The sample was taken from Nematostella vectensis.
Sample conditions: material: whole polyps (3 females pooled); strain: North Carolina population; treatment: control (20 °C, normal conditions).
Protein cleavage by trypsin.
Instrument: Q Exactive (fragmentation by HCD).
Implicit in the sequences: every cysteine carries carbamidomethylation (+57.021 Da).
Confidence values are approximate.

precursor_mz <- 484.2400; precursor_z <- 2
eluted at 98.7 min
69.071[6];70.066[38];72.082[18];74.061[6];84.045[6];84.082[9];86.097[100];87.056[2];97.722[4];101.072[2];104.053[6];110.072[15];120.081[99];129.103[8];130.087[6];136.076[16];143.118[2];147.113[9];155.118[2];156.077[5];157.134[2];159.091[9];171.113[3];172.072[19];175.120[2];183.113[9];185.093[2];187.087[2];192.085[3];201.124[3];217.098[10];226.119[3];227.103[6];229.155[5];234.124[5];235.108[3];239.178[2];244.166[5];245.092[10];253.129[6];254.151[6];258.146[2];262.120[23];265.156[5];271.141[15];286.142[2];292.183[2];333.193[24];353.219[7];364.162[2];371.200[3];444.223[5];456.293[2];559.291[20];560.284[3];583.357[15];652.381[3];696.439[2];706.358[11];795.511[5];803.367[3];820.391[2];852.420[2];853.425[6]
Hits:
1. FNFPEWK, probability 95%
PTMs: none; Theoretical neutral mass: 966.4600 Da; Precursor mass error: +5.7 ppm; Intensity explained: 48%; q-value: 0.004; Protein: Microtubule-actin cross-linking factor 1 (NEMVEDRAFT_v1g189121, A7SF35); Neutral mass: 966.465 Da; Stretches of unproven order: F1-N2, P4-E5
Ions assigned:
| m/z | ion |
|---|---|
| 70.066 | imm(P) |
| 84.045 | imm(E-H2O) |
| 84.082 | imm(K-NH3) |
| 87.056 | imm(N) |
| 120.081 | imm(F) |
| 129.103 | y1-H2O+ |
| 130.087 | y1-NH3+ |
| 147.113 | y1+ |
| 159.091 | imm(W) |
| 227.103 | int. PE |
| 234.124 | a2+ |
| 245.092 | b2-NH3+ |
| 262.120 | b2+ |
| 271.141 | y4-H2O++ |
| 333.193 | y2+ |
| 444.223 | y3-H2O+ |
| 559.291 | y4+ |
| 706.358 | y5+ |